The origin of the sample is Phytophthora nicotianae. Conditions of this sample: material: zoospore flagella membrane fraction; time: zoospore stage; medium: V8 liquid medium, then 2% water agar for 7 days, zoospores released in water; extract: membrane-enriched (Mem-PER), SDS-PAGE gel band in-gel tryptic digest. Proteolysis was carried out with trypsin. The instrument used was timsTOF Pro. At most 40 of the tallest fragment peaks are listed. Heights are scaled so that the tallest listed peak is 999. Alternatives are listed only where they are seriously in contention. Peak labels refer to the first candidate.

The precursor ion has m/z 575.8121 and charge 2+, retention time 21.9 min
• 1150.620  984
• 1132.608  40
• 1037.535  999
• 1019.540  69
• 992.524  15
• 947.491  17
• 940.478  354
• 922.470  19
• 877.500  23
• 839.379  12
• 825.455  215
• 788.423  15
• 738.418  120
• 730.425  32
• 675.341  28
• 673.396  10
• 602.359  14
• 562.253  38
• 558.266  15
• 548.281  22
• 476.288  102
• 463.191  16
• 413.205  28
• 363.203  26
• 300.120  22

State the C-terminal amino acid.
Arginine, symbol R.

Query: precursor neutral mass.
M = (m/z − 1.00728) × 2 = 1149.610 Da.

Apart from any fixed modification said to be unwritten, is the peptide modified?
No, none to report.

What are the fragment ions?
- 363.203: y3 +STR
- 476.288: y4 +I
- 738.418: y6 +YV
- 825.455: y7 +S
- 940.478: y8 +D
- 1037.535: y9 +P
- 413.205: b4
- 675.341: b6 +YV
- 788.423: b7 +I
- 922.470: y8-H2O
- 1019.540: y9-H2O
- 558.266: b5-H2O
- 1150.620: precursor
- 300.120: internal-PDS
- 562.253: internal-PDSYV

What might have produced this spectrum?
LPDSYVISTR
Posterior probability: 0.99
Other possibilities: nothing close

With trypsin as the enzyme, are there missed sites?
No missed sites.

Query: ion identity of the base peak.
m/z 1037.535 is assigned as y9, that is, the last 9 residues (PDSYVISTR), charge 1+.

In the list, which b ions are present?
b4, b6 and b7.